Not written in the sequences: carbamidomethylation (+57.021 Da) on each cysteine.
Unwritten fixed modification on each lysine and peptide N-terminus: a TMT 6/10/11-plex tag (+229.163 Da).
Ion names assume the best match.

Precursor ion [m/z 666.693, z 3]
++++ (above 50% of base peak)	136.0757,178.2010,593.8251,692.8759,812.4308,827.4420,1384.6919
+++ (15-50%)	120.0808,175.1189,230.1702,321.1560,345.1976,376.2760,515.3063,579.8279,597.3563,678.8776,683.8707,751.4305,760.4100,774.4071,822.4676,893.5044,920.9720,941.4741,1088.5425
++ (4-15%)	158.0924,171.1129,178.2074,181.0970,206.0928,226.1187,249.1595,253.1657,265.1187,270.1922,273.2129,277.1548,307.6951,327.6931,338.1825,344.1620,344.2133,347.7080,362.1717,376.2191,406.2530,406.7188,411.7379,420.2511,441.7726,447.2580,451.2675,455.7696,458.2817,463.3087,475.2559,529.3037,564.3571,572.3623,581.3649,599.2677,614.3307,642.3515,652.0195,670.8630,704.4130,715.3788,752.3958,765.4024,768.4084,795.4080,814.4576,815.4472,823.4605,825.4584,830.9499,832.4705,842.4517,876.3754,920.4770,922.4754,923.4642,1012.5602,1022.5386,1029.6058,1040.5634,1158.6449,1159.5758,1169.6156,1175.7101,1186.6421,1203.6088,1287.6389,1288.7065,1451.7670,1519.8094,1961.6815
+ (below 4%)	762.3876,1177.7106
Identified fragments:
- y14++, 827.4420
- y6, 812.4308
- b9++, 593.8251
- imm(Y), 136.0757
- y12, 1384.6919
- b11++, 692.8759
- y1, 175.1189
- b1, 345.1976
- b12++, 774.4071
- cleaved tag, 230.1702
- b11-H2O++, 683.8707
- b7-NH3, 893.5044
- imm(F), 120.0808
- y2-NH3, 321.1560
- y8, 1088.5425
- b3-NH3, 597.3563
- b5-NH3, 751.4305
- b6-NH3, 822.4676
- y7, 941.4741
- b10++, 642.3515
- y9, 1159.5758
- b8++, 529.3037
- y5, 715.3788
- b9, 1186.6421
- y1-NH3, 158.0924
- y4, 614.3307
- int. PTY, 362.1717
- y2, 338.1825
- b3++, 307.6951
- b6-NH3++, 411.7379
- b13++, 830.9499
- b5-NH3++, 376.2191
- b2, 458.2817
- int. PGA, 226.1187
- b4-NH3++, 347.7080
- y11, 1287.6389
- b12-H2O++, 765.4024
- y3, 451.2675
- b7++, 455.7696
- b7-NH3++, 447.2580
- int. PTYI, 475.2559
- y6++, 406.7188
- y7-H2O, 923.4642
- int. IR, 270.1922
- b9-NH3, 1169.6156
- a9, 1158.6449
- int. YI-CO, 249.1595
- b6++, 420.2511
- int. YI, 277.1548
- int. TY, 265.1187
- y6-NH3, 795.4080
- int. PTY-H2O, 344.1620
- y13-NH3++, 762.3876
Possible peptides:
1) DIRPGAAFEPTYIYR: 0.99
Mods: only the fixed ones
Molecular formula: C90[13C]4H141N22[15N]O25
Theoretical neutral mass: 1997.0574 Da
Matched intensity: 66%
Cleavages seen: 13 of 14
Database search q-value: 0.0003
Protein: Ubiquitin carboxyl-terminal hydrolase 10 (Usp10, P52479)
Protein positions: 486-500

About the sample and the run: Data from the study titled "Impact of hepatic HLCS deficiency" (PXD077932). Derived from Mus musculus. Sample conditions: run type: fraction series; material: liver; genotype: Hlcs floxed; time: 24 h fasted; tmt mix: eGFP-injected control and iCre-injected Hlcs liver knockout; fraction: 3. For digestion, trypsin was used. Mass spectrometer: Orbitrap Fusion Lumos. Fragmentation method: HCD.